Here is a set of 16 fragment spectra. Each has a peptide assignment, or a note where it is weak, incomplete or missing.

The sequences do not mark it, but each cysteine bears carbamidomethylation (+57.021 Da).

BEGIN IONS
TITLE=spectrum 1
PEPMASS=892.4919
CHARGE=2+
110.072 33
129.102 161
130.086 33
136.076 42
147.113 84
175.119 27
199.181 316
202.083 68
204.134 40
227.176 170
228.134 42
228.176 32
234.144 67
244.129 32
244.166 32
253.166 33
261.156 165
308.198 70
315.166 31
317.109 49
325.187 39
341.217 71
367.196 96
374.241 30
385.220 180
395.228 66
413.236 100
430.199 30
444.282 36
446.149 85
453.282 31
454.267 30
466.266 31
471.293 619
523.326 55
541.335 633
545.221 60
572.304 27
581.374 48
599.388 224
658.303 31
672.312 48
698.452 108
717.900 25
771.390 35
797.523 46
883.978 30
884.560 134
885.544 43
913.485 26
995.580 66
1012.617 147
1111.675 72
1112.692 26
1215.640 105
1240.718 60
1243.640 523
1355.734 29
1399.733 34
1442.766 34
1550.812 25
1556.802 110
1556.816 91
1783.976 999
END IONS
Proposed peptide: IRDPGFQVTTQPPLSK
Posterior probability: 90%
Calculated monoisotopic mass: 1782.9628 Da
Peaks accounted for: 129.102 [y1-H2O], 130.086 [y1-NH3], 147.113 [y1], 234.144 [y2], 253.166 [b2-NH3], 308.198 [int PPL], 385.220 [b3], 395.228 [int PPLS], 444.282 [y4], 523.326 [y5-H2O], 541.335 [y5], 883.978 [prec-NH3++], 913.485 [b8], 1215.640 [a11], 1243.640 [b11], 1550.812 [b14], 1783.976 [prec]

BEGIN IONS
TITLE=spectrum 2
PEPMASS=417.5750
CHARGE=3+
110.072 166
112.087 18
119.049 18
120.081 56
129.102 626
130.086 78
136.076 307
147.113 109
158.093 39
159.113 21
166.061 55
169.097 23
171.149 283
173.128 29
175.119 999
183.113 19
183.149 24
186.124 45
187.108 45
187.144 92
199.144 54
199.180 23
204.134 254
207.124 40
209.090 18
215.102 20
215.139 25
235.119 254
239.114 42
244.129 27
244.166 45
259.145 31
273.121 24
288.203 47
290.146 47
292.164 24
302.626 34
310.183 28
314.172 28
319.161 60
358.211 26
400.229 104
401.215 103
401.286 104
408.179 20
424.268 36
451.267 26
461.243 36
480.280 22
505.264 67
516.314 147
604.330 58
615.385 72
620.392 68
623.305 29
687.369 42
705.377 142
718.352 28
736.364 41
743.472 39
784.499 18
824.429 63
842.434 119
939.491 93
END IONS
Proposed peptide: YKTDKVDLLR
Posterior probability: 98%
Calculated monoisotopic mass: 1249.7030 Da
Peaks accounted for: 112.087 [immonium R-NH3], 136.076 [immonium Y], 158.093 [y1-NH3], 175.119 [y1], 288.203 [y2], 292.164 [b2], 401.286 [y3], 480.280 [y8++], 516.314 [y4], 615.385 [y5], 743.472 [y6]

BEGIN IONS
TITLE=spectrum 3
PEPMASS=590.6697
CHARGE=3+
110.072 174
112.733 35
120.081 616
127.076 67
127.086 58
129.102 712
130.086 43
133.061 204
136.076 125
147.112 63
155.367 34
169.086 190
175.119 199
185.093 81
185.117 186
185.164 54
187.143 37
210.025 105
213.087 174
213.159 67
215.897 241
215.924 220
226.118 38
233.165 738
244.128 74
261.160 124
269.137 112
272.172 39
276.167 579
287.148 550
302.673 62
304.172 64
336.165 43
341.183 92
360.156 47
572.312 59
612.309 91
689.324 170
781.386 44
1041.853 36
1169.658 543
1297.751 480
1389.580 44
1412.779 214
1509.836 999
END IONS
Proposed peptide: IFPDKPVTLRPTETR
Posterior probability: 90%
Calculated monoisotopic mass: 1768.9836 Da
Peaks accounted for: 120.081 [immonium F], 175.119 [y1], 185.093 [int PD-CO], 213.087 [int PD], 233.165 [a2], 244.128 [int DK], 261.160 [b2], 276.167 [y2], 341.183 [b6-NH3++], 360.156 [int FPD], 1169.658 [y10], 1297.751 [y11], 1412.779 [y12], 1509.836 [y13]

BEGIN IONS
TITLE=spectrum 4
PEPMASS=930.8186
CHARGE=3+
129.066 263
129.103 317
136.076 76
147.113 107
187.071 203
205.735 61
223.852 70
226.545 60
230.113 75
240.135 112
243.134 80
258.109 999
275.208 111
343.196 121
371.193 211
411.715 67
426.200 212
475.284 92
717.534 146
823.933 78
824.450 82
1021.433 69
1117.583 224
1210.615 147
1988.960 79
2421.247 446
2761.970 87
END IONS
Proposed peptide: AGEISVSAEEEFNIEKLQLVEAEKK
Posterior probability: 90%
Calculated monoisotopic mass: 2789.4335 Da
Peaks accounted for: 129.066 [b2], 129.103 [y1-H2O], 147.113 [y1], 187.071 [int GE], 230.113 [a3], 243.134 [int EI], 258.109 [b3], 275.208 [y2], 343.196 [y6-H2O++], 371.193 [b4], 475.284 [y4], 1117.583 [y19++]

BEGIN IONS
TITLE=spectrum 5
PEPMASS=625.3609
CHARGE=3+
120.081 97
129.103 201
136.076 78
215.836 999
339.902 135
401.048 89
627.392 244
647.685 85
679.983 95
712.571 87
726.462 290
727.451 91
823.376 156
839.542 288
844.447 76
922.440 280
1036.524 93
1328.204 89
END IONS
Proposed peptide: M(+15.99)FLRGDSVIIVLRNPK
Posterior probability: 90%
Calculated monoisotopic mass: 1873.0608 Da
Peaks accounted for: 120.081 [immonium F], 129.103 [y1-H2O], 627.392 [y5], 726.462 [y6], 823.376 [b7], 839.542 [y7], 922.440 [b8]

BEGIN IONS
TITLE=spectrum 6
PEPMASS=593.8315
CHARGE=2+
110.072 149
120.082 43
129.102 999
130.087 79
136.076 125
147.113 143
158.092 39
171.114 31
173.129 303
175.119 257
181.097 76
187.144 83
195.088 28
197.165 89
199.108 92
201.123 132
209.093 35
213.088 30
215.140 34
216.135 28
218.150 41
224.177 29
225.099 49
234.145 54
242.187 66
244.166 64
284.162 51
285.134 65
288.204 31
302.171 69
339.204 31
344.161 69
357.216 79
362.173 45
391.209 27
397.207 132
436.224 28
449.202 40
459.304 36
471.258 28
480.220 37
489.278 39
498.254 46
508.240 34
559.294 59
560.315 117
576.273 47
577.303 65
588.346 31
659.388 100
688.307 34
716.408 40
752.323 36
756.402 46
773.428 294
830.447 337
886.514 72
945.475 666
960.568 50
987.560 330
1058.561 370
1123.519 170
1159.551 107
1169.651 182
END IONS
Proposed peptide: KLDGGGVASGGLR
Posterior probability: 99%
Calculated monoisotopic mass: 1185.6466 Da
Peaks accounted for: 158.092 [y1-NH3], 175.119 [y1], 224.177 [b2-H2O], 242.187 [b2], 288.204 [y2], 339.204 [b3-H2O], 357.216 [b3], 397.207 [b4-NH3], 471.258 [b5], 489.278 [y5], 560.315 [y6], 659.388 [y7], 716.408 [y8], 756.402 [y9-NH3], 773.428 [y9], 830.447 [y10], 945.475 [y11], 1058.561 [y12]

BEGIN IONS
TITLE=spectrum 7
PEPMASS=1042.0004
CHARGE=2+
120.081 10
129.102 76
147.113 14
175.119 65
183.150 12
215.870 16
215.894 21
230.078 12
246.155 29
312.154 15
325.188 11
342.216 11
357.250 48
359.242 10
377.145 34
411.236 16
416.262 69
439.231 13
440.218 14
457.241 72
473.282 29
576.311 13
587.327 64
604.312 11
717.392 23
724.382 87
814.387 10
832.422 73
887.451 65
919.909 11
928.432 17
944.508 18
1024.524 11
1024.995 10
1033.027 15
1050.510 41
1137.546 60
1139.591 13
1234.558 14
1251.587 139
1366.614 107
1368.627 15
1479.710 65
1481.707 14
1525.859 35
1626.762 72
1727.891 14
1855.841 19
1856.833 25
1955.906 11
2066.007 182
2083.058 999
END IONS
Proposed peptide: KVNDFLDNSYYHNNLAR
Posterior probability: 99%
Calculated monoisotopic mass: 2081.9919 Da
Peaks accounted for: 120.081 [immonium F], 175.119 [y1], 246.155 [y2], 325.188 [b3-NH3], 342.216 [b3], 359.242 [y3], 377.145 [int NDF], 439.231 [b4-H2O], 440.218 [b4-NH3], 457.241 [b4], 473.282 [y4], 576.311 [a5], 587.327 [y5], 604.312 [b5], 717.392 [b6], 724.382 [y6], 832.422 [b7], 887.451 [y7], 919.909 [y15-NH3++], 928.432 [y15++], 1050.510 [y8], 1137.546 [y9], 1234.558 [y10-NH3], 1251.587 [y10], 1366.614 [y11], 1479.710 [y12], 1626.762 [y13], 1855.841 [y15], 1856.833 [y15 13C]

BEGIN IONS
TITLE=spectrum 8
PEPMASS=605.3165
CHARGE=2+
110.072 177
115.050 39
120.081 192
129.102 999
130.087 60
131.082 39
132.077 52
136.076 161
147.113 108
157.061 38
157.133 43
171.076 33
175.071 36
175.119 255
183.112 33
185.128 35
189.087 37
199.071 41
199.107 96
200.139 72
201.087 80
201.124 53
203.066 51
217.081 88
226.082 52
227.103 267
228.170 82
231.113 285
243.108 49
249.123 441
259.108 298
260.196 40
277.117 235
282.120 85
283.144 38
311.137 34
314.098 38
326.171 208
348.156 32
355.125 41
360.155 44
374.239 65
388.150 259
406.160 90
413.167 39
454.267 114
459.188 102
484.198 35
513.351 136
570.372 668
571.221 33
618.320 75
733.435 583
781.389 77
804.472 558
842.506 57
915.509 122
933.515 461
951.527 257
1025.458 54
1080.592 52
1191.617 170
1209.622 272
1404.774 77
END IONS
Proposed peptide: EFEAYGPIKR
Posterior probability: 99%
Calculated monoisotopic mass: 1208.6190 Da
Peaks accounted for: 120.081 [immonium F], 136.076 [immonium Y], 175.119 [y1], 201.087 [int EA], 249.123 [a2], 259.108 [b2-H2O], 277.117 [b2], 348.156 [int FEA], 388.150 [b3-H2O], 406.160 [b3], 459.188 [b4-H2O], 513.351 [y4], 570.372 [y5], 733.435 [y6], 804.472 [y7], 915.509 [y8-H2O], 933.515 [y8], 1080.592 [y9], 1209.622 [prec]

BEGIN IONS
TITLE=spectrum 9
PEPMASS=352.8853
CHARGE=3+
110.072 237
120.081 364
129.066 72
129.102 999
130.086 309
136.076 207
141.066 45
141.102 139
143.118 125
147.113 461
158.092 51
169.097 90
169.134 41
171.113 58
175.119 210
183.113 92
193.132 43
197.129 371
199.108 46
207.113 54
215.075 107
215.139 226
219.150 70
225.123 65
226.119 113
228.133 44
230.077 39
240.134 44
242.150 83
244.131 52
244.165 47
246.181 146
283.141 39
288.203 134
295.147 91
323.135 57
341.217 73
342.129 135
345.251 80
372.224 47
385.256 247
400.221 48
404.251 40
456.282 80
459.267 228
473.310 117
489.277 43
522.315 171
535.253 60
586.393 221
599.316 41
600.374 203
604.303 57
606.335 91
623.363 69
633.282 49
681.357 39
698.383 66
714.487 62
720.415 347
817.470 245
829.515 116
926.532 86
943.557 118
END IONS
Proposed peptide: LNDKIQVVK
Posterior probability: 99%
Calculated monoisotopic mass: 1055.6339 Da
Peaks accounted for: 129.102 [y1-H2O], 130.086 [y1-NH3], 147.113 [y1], 228.133 [b2], 246.181 [y2], 341.217 [int IQV], 345.251 [y3], 456.282 [y4-NH3], 473.310 [y4], 586.393 [y5], 714.487 [y6], 829.515 [y7], 926.532 [y8-NH3], 943.557 [y8]

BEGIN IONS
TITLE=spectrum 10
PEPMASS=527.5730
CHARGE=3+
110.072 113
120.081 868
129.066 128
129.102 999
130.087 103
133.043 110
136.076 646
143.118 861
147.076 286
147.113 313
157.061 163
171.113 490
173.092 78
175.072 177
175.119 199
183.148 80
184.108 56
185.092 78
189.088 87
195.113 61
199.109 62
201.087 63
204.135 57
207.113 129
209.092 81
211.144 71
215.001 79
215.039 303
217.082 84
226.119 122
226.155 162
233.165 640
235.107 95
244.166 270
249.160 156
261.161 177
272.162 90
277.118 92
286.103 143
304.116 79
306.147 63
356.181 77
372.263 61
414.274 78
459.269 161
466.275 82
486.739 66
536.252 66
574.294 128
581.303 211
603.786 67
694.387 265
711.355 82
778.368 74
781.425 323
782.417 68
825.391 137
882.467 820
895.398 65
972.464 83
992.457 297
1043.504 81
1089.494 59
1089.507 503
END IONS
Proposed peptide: SSEAYAFNHDNVAR
Posterior probability: 99%
Calculated monoisotopic mass: 1579.7015 Da
Peaks accounted for: 110.072 [immonium H], 120.081 [immonium F], 136.076 [immonium Y], 147.076 [a2], 157.061 [b2-H2O], 175.072 [b2], 175.119 [y1], 286.103 [b3-H2O], 304.116 [b3], 306.147 [int AYA], 356.181 [y6++], 459.269 [y4], 486.739 [y8++], 574.294 [y5], 603.786 [y10++], 711.355 [y6], 825.391 [y7], 972.464 [y8], 1043.504 [y9]

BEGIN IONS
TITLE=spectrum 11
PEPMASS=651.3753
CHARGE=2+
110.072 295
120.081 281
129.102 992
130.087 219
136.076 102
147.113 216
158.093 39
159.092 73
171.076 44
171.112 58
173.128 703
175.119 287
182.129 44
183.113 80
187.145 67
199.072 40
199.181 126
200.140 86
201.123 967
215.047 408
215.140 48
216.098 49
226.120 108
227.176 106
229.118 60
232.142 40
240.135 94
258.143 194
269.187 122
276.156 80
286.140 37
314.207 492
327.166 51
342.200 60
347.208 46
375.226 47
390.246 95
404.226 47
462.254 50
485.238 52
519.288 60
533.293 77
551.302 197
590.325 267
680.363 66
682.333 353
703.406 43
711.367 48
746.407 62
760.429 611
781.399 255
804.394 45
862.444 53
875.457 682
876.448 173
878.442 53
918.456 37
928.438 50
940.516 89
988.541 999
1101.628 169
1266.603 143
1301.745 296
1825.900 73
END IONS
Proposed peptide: SLILDGLAESKR
Posterior probability: 99%
Calculated monoisotopic mass: 1300.7351 Da
Peaks accounted for: 158.093 [y1-NH3], 171.112 [int GL], 173.128 [a2], 175.119 [y1], 183.113 [b2-H2O], 199.181 [int LI-CO], 201.123 [b2], 227.176 [int LI], 229.118 [int LD], 286.140 [int LDG], 314.207 [b3], 342.200 [int ILD], 390.246 [y3], 519.288 [y4], 590.325 [y5], 703.406 [y6], 760.429 [y7], 875.457 [y8], 988.541 [y9], 1101.628 [y10], 1301.745 [prec]

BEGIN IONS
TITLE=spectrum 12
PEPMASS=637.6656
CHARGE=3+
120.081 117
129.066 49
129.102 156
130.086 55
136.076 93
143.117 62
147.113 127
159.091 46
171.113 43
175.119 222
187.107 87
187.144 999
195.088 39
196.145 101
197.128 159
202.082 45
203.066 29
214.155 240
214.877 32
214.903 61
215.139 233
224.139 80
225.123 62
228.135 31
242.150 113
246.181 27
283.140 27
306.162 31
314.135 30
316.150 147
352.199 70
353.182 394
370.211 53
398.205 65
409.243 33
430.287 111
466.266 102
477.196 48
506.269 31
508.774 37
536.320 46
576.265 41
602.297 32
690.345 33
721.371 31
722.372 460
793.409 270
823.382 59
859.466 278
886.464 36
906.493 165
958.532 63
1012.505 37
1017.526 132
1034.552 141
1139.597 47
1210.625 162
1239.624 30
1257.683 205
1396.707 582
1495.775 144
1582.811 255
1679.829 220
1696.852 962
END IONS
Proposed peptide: TLNSVWAQHLSEDVRR
Posterior probability: 99%
Calculated monoisotopic mass: 1909.9759 Da
Peaks accounted for: 159.091 [immonium W], 175.119 [y1], 187.107 [int SV], 187.144 [a2], 197.128 [b2-H2O], 202.082 [int NS], 215.139 [b2], 228.135 [int LN], 398.205 [b4-H2O], 430.287 [y3], 506.269 [y8++], 690.345 [y11-NH3++], 1139.597 [y9], 1210.625 [y10], 1396.707 [y11], 1495.775 [y12], 1582.811 [y13], 1679.829 [y14-NH3], 1696.852 [y14]

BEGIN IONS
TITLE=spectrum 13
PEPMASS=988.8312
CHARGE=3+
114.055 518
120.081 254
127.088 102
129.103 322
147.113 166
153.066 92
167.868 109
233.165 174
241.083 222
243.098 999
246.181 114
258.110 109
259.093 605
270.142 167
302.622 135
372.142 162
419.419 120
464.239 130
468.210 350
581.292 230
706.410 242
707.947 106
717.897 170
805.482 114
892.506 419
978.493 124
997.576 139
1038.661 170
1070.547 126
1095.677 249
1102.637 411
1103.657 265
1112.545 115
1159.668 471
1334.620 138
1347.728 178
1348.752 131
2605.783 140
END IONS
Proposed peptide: (+42.01)-AEEPATGKKEEEEFSTGPLSVLM(+15.99)LSVK
Posterior probability: 90%
Calculated monoisotopic mass: 2963.4685 Da
Peaks accounted for: 114.055 [b1], 120.081 [immonium F], 129.103 [y1-H2O], 147.113 [y1], 241.083 [int EE-H2O], 243.098 [b2], 246.181 [y2], 259.093 [int EE], 270.142 [int PAT], 372.142 [b3], 706.410 [y6], 805.482 [y7], 892.506 [y8], 1095.677 [y11-CH4SO], 1102.637 [y10], 1159.668 [y11]

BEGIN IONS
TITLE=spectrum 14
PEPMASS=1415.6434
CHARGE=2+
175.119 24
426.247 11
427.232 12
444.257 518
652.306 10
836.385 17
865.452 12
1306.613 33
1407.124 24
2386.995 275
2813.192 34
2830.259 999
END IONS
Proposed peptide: GAQQGNLPVPEGCTDRNAENYDPTAR
Posterior probability: 60%
Peaks accounted for: 175.119 [y1], 426.247 [y4-H2O], 427.232 [y4-NH3], 444.257 [y4], 652.306 [b7-NH3], 836.385 [y7], 865.452 [b9], 1306.613 [y11], 1407.124 [prec-NH3++]

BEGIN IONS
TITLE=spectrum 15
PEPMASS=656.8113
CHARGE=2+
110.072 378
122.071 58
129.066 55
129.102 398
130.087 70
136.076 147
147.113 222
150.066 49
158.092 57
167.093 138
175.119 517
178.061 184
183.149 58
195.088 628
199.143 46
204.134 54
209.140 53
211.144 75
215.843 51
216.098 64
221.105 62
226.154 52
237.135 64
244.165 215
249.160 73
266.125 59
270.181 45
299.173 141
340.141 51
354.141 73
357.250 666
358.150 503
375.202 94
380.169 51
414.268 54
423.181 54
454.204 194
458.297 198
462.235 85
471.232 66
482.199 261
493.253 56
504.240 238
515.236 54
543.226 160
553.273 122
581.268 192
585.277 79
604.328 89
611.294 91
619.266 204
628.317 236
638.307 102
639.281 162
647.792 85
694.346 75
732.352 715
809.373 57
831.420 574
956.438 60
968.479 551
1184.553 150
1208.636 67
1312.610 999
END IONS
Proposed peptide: GASEHVLDEAER
Posterior probability: 99%
Calculated monoisotopic mass: 1311.6055 Da
Peaks accounted for: 110.072 [immonium H], 129.066 [b2], 158.092 [y1-NH3], 175.119 [y1], 216.098 [b3], 354.141 [int SEH], 375.202 [y3], 454.204 [a5], 482.199 [b5], 504.240 [y4], 553.273 [a6], 581.268 [b6], 619.266 [y5], 694.346 [b7], 732.352 [y6], 809.373 [b8], 831.420 [y7], 968.479 [y8], 1184.553 [y10], 1312.610 [prec]

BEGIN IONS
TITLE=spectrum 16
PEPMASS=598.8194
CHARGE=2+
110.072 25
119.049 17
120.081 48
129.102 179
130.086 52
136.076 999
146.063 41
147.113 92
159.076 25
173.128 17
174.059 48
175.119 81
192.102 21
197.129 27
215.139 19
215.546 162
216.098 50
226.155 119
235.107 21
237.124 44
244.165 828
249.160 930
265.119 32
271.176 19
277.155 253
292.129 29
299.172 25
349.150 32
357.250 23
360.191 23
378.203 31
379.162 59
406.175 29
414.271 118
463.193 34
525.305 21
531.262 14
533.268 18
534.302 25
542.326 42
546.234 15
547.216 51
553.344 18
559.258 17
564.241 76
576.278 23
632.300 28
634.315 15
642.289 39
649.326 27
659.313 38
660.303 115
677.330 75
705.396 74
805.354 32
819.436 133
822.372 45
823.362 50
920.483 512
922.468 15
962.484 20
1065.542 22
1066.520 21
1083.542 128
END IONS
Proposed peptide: IYTNYQGIPK
Posterior probability: 99%
Calculated monoisotopic mass: 1195.6237 Da
Peaks accounted for: 129.102 [y1-H2O], 130.086 [y1-NH3], 136.076 [immonium Y], 147.113 [y1], 216.098 [int TN], 226.155 [y2-H2O], 237.124 [int YT-CO], 244.165 [y2], 249.160 [a2], 265.119 [int YT], 277.155 [b2], 292.129 [int YQ], 299.172 [int QGI], 349.150 [int YQG], 357.250 [y3], 360.191 [b3-H2O], 378.203 [b3], 379.162 [int YTN], 406.175 [int NYQ], 414.271 [y4], 463.193 [int NYQG], 525.305 [y5-NH3], 533.268 [y9-H2O++], 542.326 [y5], 705.396 [y6], 819.436 [y7], 822.372 [b7-H2O], 823.362 [b7-NH3], 920.483 [y8], 1065.542 [y9-H2O], 1066.520 [y9-NH3], 1083.542 [y9]

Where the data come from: Species sampled: Brachypodium distachyon. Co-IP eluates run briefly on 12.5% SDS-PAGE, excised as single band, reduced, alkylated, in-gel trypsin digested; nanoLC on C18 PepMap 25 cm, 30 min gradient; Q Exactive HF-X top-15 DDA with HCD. The protease here was trypsin. Processing: isotope clusters collapsed and converted to charge 1; other peaks left as measured.